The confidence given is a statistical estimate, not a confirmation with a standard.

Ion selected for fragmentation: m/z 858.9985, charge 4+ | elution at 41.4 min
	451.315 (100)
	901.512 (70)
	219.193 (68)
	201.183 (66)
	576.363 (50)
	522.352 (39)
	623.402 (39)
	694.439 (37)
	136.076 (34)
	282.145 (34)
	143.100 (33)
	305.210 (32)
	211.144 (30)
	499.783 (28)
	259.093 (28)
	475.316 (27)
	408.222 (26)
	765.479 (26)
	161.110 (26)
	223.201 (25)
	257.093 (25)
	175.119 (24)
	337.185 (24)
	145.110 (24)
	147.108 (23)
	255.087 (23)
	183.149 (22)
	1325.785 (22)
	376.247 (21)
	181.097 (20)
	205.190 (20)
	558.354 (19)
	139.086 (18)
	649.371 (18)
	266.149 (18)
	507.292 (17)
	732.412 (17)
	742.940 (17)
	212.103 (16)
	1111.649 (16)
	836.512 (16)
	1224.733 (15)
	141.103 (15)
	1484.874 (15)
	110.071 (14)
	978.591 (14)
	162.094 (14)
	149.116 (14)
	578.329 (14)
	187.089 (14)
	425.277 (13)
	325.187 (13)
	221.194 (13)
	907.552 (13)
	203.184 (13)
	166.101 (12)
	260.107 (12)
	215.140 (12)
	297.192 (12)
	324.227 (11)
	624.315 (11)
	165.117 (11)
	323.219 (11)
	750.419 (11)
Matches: {"[+304.2054]-AVTPPMPLLTPTTPGGLPPAAAVAAAAATAK[+304.2054]": "confident"}
Formula: C142[13C]14H262N38[15N]2O43S
Theoretical neutral mass: 3431.9676 Da
Intensity explained: 49%
Bond coverage: 16 of 30
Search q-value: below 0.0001
Matched peaks: 451.315 is y1, 522.352 is y2, 623.402 is y3, 694.439 is y4, 765.479 is y5, 836.512 is y6, 907.552 is y7, 978.591 is y8, 1484.874 is y14, 742.940 is y14^2+, 376.247 is b1, 475.316 is b2, 576.363 is b3, 901.512 is b6, 1111.649 is b8, 1224.733 is b9, 1325.785 is b10, 558.354 is b3-H2O, 212.103 is int PGG, 266.149 is int PPA, 324.227 is int PLL, 325.187 is int PGGL, 337.185 is int PPAA, 408.222 is int PPAAA, 425.277 is int PLLT, 507.292 is int PPAAAV, 649.371 is int PPMPLL, 305.210 is intact tag

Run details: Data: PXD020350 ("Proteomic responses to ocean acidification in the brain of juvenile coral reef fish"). Sample source (organism): Acanthochromis polyacanthus. Digestion of the proteins employed trypsin. The mass spectrometer used for acquisition was Q Exactive HF.